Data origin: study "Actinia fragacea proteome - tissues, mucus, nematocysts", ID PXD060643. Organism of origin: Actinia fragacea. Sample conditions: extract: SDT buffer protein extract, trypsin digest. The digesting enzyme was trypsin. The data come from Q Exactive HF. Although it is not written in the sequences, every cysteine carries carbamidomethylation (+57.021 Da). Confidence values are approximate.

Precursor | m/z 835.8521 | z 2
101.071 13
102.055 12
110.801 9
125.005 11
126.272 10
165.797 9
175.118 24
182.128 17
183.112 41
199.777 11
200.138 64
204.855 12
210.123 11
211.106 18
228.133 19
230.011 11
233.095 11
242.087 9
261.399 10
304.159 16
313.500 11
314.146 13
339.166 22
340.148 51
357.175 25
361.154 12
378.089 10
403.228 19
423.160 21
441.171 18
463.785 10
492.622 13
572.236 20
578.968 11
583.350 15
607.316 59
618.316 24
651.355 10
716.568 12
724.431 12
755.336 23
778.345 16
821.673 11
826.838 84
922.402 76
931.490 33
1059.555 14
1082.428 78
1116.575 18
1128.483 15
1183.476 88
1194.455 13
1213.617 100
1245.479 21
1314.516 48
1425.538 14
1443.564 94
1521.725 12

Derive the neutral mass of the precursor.
Computed: 1669.690 Da. Method: (m/z − 1.00728) × 2.

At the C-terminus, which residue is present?
Arginine (R)

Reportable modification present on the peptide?
No.

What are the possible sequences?
1. QVEMTCSGCSGAVER: 99%

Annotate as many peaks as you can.
175.118 y1, 304.159 y2, 403.228 y3, 618.316 y6, 778.345 y7, 922.402 y9, 1082.428 y10, 1183.476 y11, 1314.516 y12, 1443.564 y13, 228.133 b2, 357.175 b3, 1425.538 y13-H2O, 210.123 b2-H2O, 211.106 b2-NH3, 339.166 b3-H2O, 340.148 b3-NH3, 572.236 b5-NH3, 101.071 a1, 200.138 a2, 826.838 precursor-H2O 2+, 233.095 internal MT, 102.055 E immonium

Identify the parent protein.
Copper transport protein ATOX1 (LOC116308773, A0A6P8J5W7, Actinia tenebrosa), residues 8 to 22.